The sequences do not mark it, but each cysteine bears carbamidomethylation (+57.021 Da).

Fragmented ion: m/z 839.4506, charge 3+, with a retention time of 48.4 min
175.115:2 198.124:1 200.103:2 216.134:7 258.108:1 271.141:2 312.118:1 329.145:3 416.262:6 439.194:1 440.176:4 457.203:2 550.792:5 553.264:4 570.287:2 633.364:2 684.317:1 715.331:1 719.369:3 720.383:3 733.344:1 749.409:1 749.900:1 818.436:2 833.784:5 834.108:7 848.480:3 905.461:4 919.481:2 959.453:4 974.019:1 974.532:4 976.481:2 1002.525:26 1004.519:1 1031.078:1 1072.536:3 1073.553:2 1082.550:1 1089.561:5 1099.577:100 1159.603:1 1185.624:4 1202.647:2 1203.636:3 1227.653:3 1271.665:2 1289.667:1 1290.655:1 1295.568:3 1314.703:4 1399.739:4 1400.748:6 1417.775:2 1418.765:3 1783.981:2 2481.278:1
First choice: QAEQIYKDIISKPPSVTSDAAVR
Conf.: 99%
Also possible: none in contention
PTMs: none; Formula: C110H182N30O37; Theoretical neutral mass: 2515.3282 Da; Error: +0.7 ppm; Bond coverage: 15 of 22; Source protein: PCI domain-containing protein (SMACR_02340, A0A8S8ZYV4); Protein's organism: Sordaria macrospora
Interpreted peaks: 198.124 = int. SK-H2O; 200.103 = b2; 216.134 = int. SK; 258.108 = int. EQ; 312.118 = b3-NH3; 329.145 = b3; 416.262 = y4; 439.194 = b4-H2O; 440.176 = b4-NH3; 457.203 = b4; 553.264 = b5-NH3; 570.287 = b5; 715.331 = b6-H2O; 719.369 = y7; 733.344 = b6; 749.409 = b13-NH3^2+; 818.436 = y8; 833.784 = prec-NH3^3+; 905.461 = y9; 959.453 = b8-NH3; 974.019 = y18^2+; 976.481 = b8; 1002.525 = y10; 1072.536 = b9-NH3; 1082.550 = y11-NH3; 1089.561 = b9; 1099.577 = y11; 1185.624 = b10-NH3; 1202.647 = b10; 1227.653 = y12; 1271.665 = b11-H2O; 1289.667 = b11; 1314.703 = y13; 1399.739 = b12-H2O; 1400.748 = b12-NH3; 1417.775 = b12; 1783.981 = y17

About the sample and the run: Sampled organism(s): Sordaria macrospora. Recorded for this sample: strain: R19027 (wild type); genotype: wild type; genome: PRJNA391581; material: mycelium; time: 7 days; medium: BMM liquid medium; method: trypsin digestion, pH 8. For digestion, trypsin was used.